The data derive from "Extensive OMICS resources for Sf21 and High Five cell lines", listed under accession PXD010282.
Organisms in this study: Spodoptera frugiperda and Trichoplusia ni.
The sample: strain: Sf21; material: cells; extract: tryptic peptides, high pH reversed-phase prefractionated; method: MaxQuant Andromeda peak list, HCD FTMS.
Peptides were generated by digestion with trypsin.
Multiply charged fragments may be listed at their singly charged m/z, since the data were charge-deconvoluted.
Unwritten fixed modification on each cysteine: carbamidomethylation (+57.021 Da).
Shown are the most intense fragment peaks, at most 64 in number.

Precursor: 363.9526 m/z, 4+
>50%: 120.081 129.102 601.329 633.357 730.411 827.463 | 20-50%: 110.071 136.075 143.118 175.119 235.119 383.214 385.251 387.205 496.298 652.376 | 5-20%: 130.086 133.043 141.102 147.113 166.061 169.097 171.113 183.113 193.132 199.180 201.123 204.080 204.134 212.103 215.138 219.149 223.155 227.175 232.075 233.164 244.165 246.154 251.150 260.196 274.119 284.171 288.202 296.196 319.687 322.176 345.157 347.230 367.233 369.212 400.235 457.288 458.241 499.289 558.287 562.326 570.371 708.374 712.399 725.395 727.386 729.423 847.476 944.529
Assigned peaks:
y1: 175.119
y2: 246.154
y3: 383.214
y4: 496.298
y5: 633.357
y6: 730.411
y7: 827.463
b2: 227.175
b3: 387.205
b4: 458.241
a2: 199.180
LCA internal: 345.157
imm H: 110.071
imm C(cam): 133.043
Potential peptides:
* LLCAPAPPHLHAR - near certain
Molecular formula: C65H105N21O15S
Monoisotopic mass: 1451.7820 Da
Error: -0.5 ppm
Explained intensity: 38%
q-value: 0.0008